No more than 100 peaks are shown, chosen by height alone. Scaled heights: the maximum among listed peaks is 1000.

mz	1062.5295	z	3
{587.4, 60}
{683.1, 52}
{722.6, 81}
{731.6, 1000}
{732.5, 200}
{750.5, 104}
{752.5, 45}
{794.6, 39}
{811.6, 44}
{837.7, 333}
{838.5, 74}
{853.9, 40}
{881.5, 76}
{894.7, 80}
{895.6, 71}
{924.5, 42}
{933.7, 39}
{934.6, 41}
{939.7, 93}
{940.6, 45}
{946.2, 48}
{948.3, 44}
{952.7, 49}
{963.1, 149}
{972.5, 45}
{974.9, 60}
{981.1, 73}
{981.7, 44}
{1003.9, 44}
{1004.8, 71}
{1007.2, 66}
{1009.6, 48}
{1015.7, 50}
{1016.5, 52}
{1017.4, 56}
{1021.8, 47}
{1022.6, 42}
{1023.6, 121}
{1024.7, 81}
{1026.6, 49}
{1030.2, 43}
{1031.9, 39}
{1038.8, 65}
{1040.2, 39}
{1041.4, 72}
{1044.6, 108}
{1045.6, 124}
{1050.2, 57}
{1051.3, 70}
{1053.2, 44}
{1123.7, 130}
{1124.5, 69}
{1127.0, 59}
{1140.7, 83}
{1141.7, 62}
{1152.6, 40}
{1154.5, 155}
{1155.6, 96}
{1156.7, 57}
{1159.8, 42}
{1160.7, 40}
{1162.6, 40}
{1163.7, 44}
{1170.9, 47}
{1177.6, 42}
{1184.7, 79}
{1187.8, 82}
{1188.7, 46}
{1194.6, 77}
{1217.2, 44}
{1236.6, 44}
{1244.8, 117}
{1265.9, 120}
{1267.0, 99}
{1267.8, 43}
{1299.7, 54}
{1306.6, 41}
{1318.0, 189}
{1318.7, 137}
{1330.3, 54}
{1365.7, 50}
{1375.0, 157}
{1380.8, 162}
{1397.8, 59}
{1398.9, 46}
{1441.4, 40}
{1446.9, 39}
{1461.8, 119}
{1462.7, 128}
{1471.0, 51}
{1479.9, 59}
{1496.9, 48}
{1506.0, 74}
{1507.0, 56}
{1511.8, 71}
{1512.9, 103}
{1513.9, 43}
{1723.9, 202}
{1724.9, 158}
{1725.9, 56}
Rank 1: NIPLIFLQNTQDNPDPPLSGEMYGNQLR selected as M+1
Confidence: 0.30
Competing matches: NIPLIFLQN(+0.98)TQDNPDPPLSGEMYGNQLR (prob. 0.10); NIPLIFLQNTQDN(+0.98)PDPPLSGEMYGNQLR (prob. 0.10); NIPLIFLQ(+0.98)NTQDNPDPPLSGEMYGNQLR (prob. 0.05); something else (prob. 0.45)
Measured neutral mass: 3184.567 Da (M+1 peak)
Fragment matches, taking the likeliest candidate: 587.4 -> y5, 750.5 -> y6, 881.5 -> y7, 1154.5 -> y10, 1461.8 -> y13, 731.6 -> y13++, 837.7 -> y15++, 1123.7 -> y20++, 1187.8 -> y21++, 1318.0 -> y23++, 811.6 -> b7, 939.7 -> b8, 1397.8 -> b12, 1511.8 -> b13, 1723.9 -> b15, 1380.8 -> b12-NH3, 940.6 -> b8 iso1, 1155.6 -> y10 iso1, 1398.9 -> b12 iso1, 1462.7 -> y13 iso1, 1724.9 -> b15 iso1

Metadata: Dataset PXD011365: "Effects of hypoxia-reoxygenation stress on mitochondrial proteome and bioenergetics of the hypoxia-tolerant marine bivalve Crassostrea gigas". Sampled organism(s): Magallana gigas. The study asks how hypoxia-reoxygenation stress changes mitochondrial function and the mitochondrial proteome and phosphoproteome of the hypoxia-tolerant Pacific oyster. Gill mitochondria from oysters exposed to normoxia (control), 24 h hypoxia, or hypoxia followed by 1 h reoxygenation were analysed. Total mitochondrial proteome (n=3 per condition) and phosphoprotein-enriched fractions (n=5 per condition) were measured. Digestion was done with trypsin. Fragment masses are of low resolution, good to about 0.5 m/z.